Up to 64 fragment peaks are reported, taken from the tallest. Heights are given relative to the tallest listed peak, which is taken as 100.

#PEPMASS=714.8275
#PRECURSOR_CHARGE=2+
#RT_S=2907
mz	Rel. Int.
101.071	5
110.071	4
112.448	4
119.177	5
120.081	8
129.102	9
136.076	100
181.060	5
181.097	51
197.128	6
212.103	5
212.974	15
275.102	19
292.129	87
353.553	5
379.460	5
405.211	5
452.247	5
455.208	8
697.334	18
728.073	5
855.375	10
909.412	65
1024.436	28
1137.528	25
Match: YQIDPDAC(+71.04)FSAK
How sure: very likely
Runners-up: none found
Modified residues: propionamide on C8 | Calculated monoisotopic mass: 1427.6391 Da | Precursor error: +0.9 ppm | Bonds covered: 5 of 11 | Stretches of unproven order: Y1-Q2, P5-D6, A7-C8, F9-K12
Annotated peaks: 136.076: Imm-Y, 292.129: b2, 909.412: y8, 1024.436: y9, 1137.528: y10, 275.102: b2-NH3, 697.334: y6, 129.102: y1-H2O, 120.081: Imm-F, 455.208: y8 2+, 452.247: y4, 101.071: Imm-Q, 405.211: b3

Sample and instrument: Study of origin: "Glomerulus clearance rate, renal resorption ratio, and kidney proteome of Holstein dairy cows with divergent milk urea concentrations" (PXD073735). Sample source (organism): Bos taurus. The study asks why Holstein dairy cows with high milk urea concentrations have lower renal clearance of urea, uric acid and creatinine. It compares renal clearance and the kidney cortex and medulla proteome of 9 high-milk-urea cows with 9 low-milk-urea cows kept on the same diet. Sample conditions: strain: German Holstein; material: kidney cortex and medulla; medium: total mixed ration, 15% crude protein. Proteolysis was carried out with trypsin. MS/MS acquired on Q Exactive HF.